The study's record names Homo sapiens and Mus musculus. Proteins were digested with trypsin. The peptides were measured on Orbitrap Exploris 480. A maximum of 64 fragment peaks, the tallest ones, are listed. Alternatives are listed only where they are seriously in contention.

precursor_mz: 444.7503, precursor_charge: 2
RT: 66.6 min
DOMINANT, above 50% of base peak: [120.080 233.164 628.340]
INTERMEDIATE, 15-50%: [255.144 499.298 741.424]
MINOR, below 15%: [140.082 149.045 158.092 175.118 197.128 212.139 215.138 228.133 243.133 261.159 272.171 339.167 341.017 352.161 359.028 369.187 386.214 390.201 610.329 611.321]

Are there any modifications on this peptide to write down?
No reportable modification.

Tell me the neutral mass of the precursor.
Taking the proton mass 1.00728 off the m/z and then multiplying by 2 gives 887.486 Da.

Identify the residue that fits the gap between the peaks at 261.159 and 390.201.
The spacing comes out at 129.042. That corresponds to glutamate (E), residue mass 129.043.

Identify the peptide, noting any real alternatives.
FLELNPR
Probability correct: 0.99

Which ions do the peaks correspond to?
120.080 [imm. F], 158.092 [y1-NH3], 175.118 [y1], 215.138 [internal LE-CO], 228.133 [internal LN], 233.164 [a2], 243.133 [internal LE], 255.144 [y2-NH3], 261.159 [b2], 272.171 [y2], 369.187 [y3-NH3], 386.214 [y3], 390.201 [b3], 499.298 [y4], 610.329 [y5-H2O], 628.340 [y5], 741.424 [y6]

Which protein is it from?
Acetyl-CoA carboxylase 1 (ACACA, Q13085, Homo sapiens), residues 435 to 441 (not unique: other genes encoding it, 3).

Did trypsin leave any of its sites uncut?
No.

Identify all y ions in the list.
y1, y2, y3, y4, y5 and y6.